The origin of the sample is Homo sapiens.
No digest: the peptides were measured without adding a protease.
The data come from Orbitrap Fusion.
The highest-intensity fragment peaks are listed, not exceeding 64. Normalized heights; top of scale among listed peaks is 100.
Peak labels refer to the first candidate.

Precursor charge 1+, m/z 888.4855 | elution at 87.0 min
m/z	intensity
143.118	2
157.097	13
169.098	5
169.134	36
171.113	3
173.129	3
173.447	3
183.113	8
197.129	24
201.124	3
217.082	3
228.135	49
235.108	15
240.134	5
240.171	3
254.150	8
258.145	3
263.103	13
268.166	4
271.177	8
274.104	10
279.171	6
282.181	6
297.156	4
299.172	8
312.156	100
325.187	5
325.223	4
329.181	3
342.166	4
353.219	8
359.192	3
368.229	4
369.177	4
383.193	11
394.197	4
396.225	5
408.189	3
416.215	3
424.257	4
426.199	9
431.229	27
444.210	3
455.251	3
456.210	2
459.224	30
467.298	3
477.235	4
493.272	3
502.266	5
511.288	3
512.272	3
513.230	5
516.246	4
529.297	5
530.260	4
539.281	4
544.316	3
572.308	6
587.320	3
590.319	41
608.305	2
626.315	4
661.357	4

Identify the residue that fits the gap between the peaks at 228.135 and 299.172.
Peak-to-peak difference 71.037; matches alanine (A), residue mass 71.037.

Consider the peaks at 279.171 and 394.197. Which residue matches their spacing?
Taking the difference yields 115.026, in agreement with aspartate (D), residue mass 115.027.

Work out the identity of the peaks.
279.17	y2+ +FL
394.20	y3+ +D
590.32	y5+ +PV
661.36	y6+ +A
157.10	b2+ +GV
228.14	b3+ +A
299.17	b4+ +A
396.23	b5+ +P
572.31	y5-H2O+
271.18	a4+
368.23	a5+
240.13	int. AAP
268.17	int. APV
312.16	int. PVD
383.19	int. APVD
459.22	int. PVDF

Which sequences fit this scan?
GVAAPVDFL
Reliability: 0.99

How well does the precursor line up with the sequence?
Calculation gives m/z 888.4825, hence an error of +3.3 ppm.